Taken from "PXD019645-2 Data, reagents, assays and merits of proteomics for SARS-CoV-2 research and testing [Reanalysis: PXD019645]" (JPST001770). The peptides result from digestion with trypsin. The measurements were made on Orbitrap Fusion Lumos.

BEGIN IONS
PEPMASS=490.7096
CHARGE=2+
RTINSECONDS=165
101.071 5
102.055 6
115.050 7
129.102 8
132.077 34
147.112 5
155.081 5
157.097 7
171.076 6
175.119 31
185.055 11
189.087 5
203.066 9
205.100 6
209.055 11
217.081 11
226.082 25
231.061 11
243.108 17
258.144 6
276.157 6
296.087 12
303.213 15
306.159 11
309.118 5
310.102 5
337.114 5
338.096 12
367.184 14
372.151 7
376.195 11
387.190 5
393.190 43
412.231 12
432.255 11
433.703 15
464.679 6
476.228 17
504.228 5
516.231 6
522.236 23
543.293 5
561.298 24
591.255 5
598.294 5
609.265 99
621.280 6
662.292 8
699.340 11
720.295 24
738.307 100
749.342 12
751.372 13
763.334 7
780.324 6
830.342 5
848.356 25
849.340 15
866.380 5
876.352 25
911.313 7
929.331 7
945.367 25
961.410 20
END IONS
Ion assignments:
| m/z | ion |
|---|---|
| 175.119 | y(1) |
| 306.159 | y(2) |
| 393.190 | y(3) |
| 522.236 | y(4) |
| 609.265 | y(5) |
| 738.307 | y(6) |
| 243.108 | b(2) |
| 372.151 | b(3) |
| 591.255 | y(5)-H2O |
| 720.295 | y(6)-H2O |
| 848.356 | y(7)-H2O |
| 849.340 | y(7)-NH3 |
| 226.082 | b(2)-NH3 |
| 189.087 | int. ES-CO |
| 217.081 | int. ES |
| 101.071 | Imm-Q |
| 102.055 | Imm-E |
First choice: NQESESMR
Probability correct: 99%
Formula: C36H61N13O17S
Monoisotopic mass: 979.4029 Da
Bond coverage: 6 of 7
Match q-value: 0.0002
Residues whose order the peaks leave open: N1-Q2